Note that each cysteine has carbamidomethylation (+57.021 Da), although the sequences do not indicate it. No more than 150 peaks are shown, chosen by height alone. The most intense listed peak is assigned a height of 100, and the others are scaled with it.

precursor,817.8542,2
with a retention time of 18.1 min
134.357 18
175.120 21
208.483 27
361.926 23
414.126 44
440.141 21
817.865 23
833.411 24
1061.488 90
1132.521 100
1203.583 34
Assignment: DDNSAANNSANEKER [0.90]
Modified residues: none | Formula: C61H99N23O30 | Precursor error: +0.6 ppm | Intensity explained: 73% | Backbone bonds with an ion: 5 of 14 | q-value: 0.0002 | Source protein: Eukaryotic translation initiation factor 4 gamma 2 (EIF4G2, P78344) | Species: Homo sapiens
Matched peaks: 1132.521 [y10], 1061.488 [y9], 414.126 [b4-H2O], 1203.583 [y11], 833.411 [y7], 175.120 [y1]

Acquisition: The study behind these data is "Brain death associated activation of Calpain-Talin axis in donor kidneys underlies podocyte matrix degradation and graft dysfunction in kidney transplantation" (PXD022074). This one is from Homo sapiens. Conditions of this sample: run type: fraction series; material: kidney cortex biopsy, pooled; fraction: gel slice 07. Peptides were generated by digestion with trypsin. Run on Q Exactive HF.